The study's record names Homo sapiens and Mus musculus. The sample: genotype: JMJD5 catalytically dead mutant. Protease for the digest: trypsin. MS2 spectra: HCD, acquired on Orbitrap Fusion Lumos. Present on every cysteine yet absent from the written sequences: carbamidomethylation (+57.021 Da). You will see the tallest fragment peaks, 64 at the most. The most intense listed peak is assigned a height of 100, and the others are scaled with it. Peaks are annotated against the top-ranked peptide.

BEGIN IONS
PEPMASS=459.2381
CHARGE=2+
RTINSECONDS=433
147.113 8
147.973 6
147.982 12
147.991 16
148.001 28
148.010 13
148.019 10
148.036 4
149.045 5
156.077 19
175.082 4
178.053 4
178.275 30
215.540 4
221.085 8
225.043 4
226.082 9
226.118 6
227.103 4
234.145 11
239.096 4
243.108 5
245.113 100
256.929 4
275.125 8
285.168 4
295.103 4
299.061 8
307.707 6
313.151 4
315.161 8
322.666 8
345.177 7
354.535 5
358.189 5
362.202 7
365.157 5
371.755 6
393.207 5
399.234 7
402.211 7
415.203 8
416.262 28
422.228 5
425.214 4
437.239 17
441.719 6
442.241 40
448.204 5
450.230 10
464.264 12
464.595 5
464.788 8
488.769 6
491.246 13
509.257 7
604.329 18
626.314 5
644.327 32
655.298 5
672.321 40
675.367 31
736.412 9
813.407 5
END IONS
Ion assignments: 675.37 = y6, 604.33 = y5, 491.25 = y4, 234.15 = y2, 450.23 = precursor-H2O++, 226.08 = b2-NH3, 147.11 = y1, 362.20 = y3, 345.18 = y3-NH3, 393.21 = y7-H2O++, 243.11 = b2
Best match: NQALEQSK
ID confidence: very high, 99%
Modifications: none
Formula: C37H64N12O15
Calculated monoisotopic mass: 916.4614 Da
Precursor error: +0.3 ppm
Intensity explained: 17%
Bond coverage: 6 of 7
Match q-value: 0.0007
Protein match: CWF19-like protein 2 (CWF19L2, Q2TBE0)
Position in protein: 185-192
Protein's organism: Homo sapiens
Neutral mass: 916.462 Da
Residues the ladder does not order: N1-Q2